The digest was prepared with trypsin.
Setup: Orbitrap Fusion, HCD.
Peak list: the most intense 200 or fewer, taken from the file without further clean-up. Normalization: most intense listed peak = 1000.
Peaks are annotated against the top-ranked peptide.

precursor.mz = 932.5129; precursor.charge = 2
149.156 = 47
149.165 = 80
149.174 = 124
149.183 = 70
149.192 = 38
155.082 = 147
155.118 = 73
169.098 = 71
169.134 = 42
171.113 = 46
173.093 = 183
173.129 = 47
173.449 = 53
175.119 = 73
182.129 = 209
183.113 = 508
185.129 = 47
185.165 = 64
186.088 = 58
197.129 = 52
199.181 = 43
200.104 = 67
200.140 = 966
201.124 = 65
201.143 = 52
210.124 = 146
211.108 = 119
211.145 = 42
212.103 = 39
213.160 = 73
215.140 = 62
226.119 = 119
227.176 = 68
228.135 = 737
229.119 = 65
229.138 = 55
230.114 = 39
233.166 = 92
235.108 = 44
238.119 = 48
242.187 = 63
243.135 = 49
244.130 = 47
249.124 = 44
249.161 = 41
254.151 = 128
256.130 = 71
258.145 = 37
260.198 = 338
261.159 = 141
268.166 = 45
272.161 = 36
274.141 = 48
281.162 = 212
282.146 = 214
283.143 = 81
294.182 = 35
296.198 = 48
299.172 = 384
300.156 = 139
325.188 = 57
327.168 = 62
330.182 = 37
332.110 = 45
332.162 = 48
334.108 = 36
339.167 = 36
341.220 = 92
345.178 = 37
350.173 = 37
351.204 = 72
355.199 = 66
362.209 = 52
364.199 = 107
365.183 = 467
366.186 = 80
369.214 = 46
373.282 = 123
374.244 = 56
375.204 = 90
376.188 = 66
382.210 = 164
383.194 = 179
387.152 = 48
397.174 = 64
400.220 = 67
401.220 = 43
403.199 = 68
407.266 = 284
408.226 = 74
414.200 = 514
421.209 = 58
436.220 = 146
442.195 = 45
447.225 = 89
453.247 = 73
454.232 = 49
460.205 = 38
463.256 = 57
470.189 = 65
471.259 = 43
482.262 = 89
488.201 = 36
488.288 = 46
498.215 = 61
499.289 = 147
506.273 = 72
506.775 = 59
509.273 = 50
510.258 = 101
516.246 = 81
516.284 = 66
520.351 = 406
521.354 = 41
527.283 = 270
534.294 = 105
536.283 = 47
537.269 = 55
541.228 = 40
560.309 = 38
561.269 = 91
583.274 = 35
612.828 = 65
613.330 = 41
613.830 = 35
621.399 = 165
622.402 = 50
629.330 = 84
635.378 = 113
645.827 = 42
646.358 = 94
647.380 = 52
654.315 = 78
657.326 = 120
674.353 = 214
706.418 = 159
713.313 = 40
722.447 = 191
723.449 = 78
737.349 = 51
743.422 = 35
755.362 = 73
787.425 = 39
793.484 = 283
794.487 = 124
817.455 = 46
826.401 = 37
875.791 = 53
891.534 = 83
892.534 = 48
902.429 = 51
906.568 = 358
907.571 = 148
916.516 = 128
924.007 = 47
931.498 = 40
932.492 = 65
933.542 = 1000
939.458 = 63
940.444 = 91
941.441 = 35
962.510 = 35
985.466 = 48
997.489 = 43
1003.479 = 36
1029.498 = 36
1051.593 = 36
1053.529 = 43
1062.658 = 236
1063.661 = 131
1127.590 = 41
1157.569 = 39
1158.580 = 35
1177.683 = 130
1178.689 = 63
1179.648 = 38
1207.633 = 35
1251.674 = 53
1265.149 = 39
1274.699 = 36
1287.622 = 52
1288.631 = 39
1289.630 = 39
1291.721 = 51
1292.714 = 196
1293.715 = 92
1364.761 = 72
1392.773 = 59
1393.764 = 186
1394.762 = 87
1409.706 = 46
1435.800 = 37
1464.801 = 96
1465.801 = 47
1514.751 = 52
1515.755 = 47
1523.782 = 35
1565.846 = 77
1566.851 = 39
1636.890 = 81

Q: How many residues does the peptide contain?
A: 18 residues.

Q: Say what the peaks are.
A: y2 +LK at 260.198, y3 +I at 373.282, y4 +F at 520.351, y5 +T at 621.399, y6 +T at 722.447, y7 +A at 793.484, y8 +I at 906.568, y10 +GV at 1062.658, y11 +D at 1177.683, y12 +N[+0.9840] at 1292.714, y13 +T at 1393.764, y14 +A at 1464.801, y15 +T at 1565.846, y16 +A at 1636.890, b2 +QV at 228.135, b3 +A at 299.172, b4 +T at 400.220, b5 +A at 471.259, y2-H2O at 242.187, y12-H2O at 1274.699, b2-H2O at 210.124, b2-NH3 at 211.108, b3-H2O at 281.162, b3-NH3 at 282.146, b4-H2O at 382.210, b4-NH3 at 383.194, b5-H2O at 453.247, b5-NH3 at 454.232, b10-H2O at 940.444, b11-H2O at 1053.529, a2 at 200.140, int AT-H2O at 155.082, int VA at 171.113, int AT at 173.093, int IA at 185.129, int VI-CO at 185.165, int IL-CO at 199.181, int VI at 213.160, int ATA-H2O at 226.119, int IL at 227.176, int FI-CO at 233.166, int ATA at 244.130, int TF at 249.124, int VAT-H2O at 254.151, int TAT-H2O at 256.130, int FI at 261.159, int VAT at 272.161, int TAT at 274.141, int TN[+0.9840]D at 332.110, int TTF-H2O at 332.162, int GVIA at 341.220, int ATAT at 345.178, int TTF at 350.173, int TFI at 362.209, int FIL at 374.244, int N[+0.9840]DGV at 387.152, int ATTF at 421.209, int TTFI at 463.256, a2 iso1 at 201.143, b2 iso1 at 229.138, y4 iso1 at 521.354, y5 iso1 at 622.402, y6 iso1 at 723.449, y7 iso1 at 794.487, y8 iso1 at 907.571, b10-H2O iso1 at 941.441, y10 iso1 at 1063.661, y11 iso1 at 1178.689, y12 iso1 at 1293.715, y13 iso1 at 1394.762, y14 iso1 at 1465.801, y15 iso1 at 1566.851

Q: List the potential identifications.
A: QVATATN[+0.9840]DGVIATTFILK 99%

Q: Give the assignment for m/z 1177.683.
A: The annotation at m/z 1177.683 is y11, which stands for the last 11 residues (DGVIATTFILK), charge 1+.

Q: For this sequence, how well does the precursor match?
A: m/z (calc) = 932.5067; error = +6.6 ppm.

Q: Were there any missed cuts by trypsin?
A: No, none.